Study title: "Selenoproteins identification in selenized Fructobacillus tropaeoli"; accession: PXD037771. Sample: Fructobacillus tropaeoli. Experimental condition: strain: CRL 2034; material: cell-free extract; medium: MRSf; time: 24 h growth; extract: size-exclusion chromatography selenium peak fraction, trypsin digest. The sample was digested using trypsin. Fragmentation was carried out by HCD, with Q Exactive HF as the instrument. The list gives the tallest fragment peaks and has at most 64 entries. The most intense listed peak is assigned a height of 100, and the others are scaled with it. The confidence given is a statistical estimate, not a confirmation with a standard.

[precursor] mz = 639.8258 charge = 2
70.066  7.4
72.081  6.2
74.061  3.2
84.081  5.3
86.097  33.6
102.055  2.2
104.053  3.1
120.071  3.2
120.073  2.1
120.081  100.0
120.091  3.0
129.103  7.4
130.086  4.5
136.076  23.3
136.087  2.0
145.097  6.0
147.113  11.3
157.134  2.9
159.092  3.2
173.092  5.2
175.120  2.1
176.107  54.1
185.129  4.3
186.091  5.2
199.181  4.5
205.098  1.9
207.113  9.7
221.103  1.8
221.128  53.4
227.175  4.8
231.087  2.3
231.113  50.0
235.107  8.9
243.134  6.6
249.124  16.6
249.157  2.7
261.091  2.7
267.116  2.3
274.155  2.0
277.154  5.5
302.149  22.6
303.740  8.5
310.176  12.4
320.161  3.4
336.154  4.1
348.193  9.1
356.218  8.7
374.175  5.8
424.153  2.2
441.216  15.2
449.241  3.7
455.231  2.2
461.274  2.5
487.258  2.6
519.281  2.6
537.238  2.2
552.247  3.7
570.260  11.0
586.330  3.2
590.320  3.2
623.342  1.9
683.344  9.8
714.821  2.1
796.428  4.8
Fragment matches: 147.113 y1 | 310.176 y2 | 441.216 y3 | 570.260 y4 | 683.344 y5 | 796.428 y6 | 249.124 b2 | 320.161 b3 | 129.103 y1-H2O | 130.086 y1-NH3 | 552.247 y4-H2O | 231.113 b2-H2O | 302.149 b3-H2O | 221.128 a2 | 145.097 int. TA-CO | 173.092 int. TA | 199.181 int. LI-CO | 207.113 int. AY-CO | 227.175 int. LI | 235.107 int. AY | 243.134 int. IE | 249.157 int. YL-CO | 261.091 int. EM | 277.154 int. YL | 336.154 int. TAY | 348.193 int. AYL | 356.218 int. LIE | 374.175 int. IEM | 424.153 int. EMY | 449.241 int. TAYL | 461.274 int. AYLI | 487.258 int. LIEM | 519.281 int. YLIE | 537.238 int. IEMY | 74.061 imm(T) | 84.081 imm(K-NH3) | 86.097 imm(L/I) | 102.055 imm(E) | 104.053 imm(M) | 120.081 imm(F) | 136.076 imm(Y)
ID: FTAYLIEMYK
Reliability: near certain
Monoisotopic mass: 1277.6366 Da
Precursor mass error: +0.4 ppm
Share of listed intensity explained: 80%
Cleavages seen: 8 of 9
Source protein: Threonine--tRNA ligase (thrS, A0A3F3GWV5)
Precursor neutral mass: 1277.637 Da
Residues the ladder does not order: F1-T2